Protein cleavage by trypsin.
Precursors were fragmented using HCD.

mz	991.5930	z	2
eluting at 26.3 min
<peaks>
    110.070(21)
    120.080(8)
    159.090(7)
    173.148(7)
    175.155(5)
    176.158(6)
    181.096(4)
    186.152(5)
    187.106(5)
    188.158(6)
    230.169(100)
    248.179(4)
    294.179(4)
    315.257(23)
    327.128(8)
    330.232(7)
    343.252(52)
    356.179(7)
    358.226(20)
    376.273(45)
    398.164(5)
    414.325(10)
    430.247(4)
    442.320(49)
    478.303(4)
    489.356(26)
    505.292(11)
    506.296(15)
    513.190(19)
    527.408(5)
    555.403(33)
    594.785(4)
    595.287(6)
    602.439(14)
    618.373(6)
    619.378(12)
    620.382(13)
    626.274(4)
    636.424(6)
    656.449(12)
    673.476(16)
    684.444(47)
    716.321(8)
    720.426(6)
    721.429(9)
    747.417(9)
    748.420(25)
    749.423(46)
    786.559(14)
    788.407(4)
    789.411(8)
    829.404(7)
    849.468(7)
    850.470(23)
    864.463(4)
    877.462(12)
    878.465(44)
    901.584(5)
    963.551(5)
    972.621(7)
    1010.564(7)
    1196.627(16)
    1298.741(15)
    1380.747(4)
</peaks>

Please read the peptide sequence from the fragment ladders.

Precursor at m/z 991.5930 and 2+, hence neutral mass 1981.171 Da.

y series, C-terminal residue first, counted from water plus a proton (19.018):
y1 376.273: +357.255 = K(+229.16)
y2 489.356: +113.083 = L/I
y3 602.439: +113.083 = L/I
y4 673.476: +71.037 = A
y5 786.559: +113.083 = L/I
y6 901.584: +115.025 = D
y7 972.621: +71.037 = A
y ion 1298.741: +326.120 = maybe Y + Y
Taking the last y ion from MH+ leaves 683.44 = a gap, not read here

b ladder, read from the N-terminal end, beginning with a proton (1.007):
b1 343.252: +342.245 = L/I with the terminal +229.16
b2 442.320: +99.068 = V
b3 555.403: +113.083 = L/I
b4 684.444: +129.041 = E
b ion 1010.564: +326.120 = maybe Y + Y
b ion 1196.627: +186.063 = a gap (could be W, or A + D, or E + G, in either order)
b ion 1380.747: +184.120 = a gap (could be A + L/I, in either order)
Remainder from the last b ion to MH+ minus water: 583.42 = a gap, not read here

These steps get as far as (tmt)-LVLE{326.120}ADLALLK(tmt), leaving the gaps open. Any L could be I.

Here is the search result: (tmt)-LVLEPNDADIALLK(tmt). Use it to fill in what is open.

The gap of 326.120 is PND, calculated 326.123.
The whole peptide comes to 1981.187 Da, against 1981.171 measured.

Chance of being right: 0.99
Peak labels: tag ion at 230.17; a1 at 315.26; int. PND at 327.13; b1 at 343.25; y1 at 376.27; int. PNDA at 398.16; a2 at 414.33; b2 at 442.32; y7-NH3++ at 478.30; y2 at 489.36; int. PNDAD at 513.19; a3 at 527.41; b3 at 555.40; y3 at 602.44; int. PNDADI at 626.27; y4-NH3 at 656.45; y4 at 673.48; b4 at 684.44; y5 at 786.56; y6 at 901.58; y7 at 972.62; b7 at 1010.56; b9 at 1196.63; y10 at 1298.74; b11 at 1380.75